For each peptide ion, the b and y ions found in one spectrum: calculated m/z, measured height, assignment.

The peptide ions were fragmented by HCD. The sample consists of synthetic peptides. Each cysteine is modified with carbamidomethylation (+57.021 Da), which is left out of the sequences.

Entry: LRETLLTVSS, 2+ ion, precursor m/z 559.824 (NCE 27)
106.050	10	y(1)+
193.082	100	y(2)+
270.192	2	b(2)+
292.150	9	y(3)+
363.729	2	b(6)++
393.198	5	y(4)+
399.235	1	b(3)+
414.253	19	b(7)++
463.787	8	b(8)++
500.283	3	b(4)+
506.282	1	y(5)+
507.303	25	b(9)++
613.367	16	b(5)+
726.451	39	b(6)+
827.499	70	b(7)+
926.567	75	b(8)+
1013.599	4	b(9)+

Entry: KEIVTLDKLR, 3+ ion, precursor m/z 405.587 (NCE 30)
175.119	20	y(1)+
208.653	7	y(3)++
258.145	5	b(2)+
266.166	11	y(4)++
288.203	25	y(2)+
322.708	10	y(5)++
371.229	11	b(3)+
373.232	20	y(6)++
416.298	50	y(3)+
422.766	21	y(7)++
470.297	21	b(4)+
479.308	13	y(8)++
531.325	100	y(4)+
543.830	19	y(9)++
571.345	18	b(5)+
644.409	40	y(5)+
684.429	2	b(6)+
745.457	60	y(6)+
799.456	2	b(7)+
844.525	29	y(7)+

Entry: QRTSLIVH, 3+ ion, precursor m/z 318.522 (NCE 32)
156.077	100	y(1)+
255.145	26	y(2)+
285.167	4	b(2)+
368.229	8	y(3)+
386.215	3	b(3)+
473.247	10	b(4)+
586.331	3	b(5)+

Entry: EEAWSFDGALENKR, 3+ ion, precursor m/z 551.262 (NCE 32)
175.119	8	y(1)+
259.092	14	b(2)+
303.214	3	y(2)+
330.130	5	b(3)+
330.195	5	y(5)++
365.714	2	y(6)++
394.225	26	y(7)++
417.257	10	y(3)+
451.738	24	y(8)++
525.272	30	y(9)++
546.299	20	y(4)+
568.788	100	y(10)++
659.383	22	y(5)+
661.828	19	y(11)++
697.347	12	y(12)++
730.421	7	y(6)+
787.442	27	y(7)+
902.469	31	y(8)+
1049.537	7	y(9)+
1136.569	12	y(10)+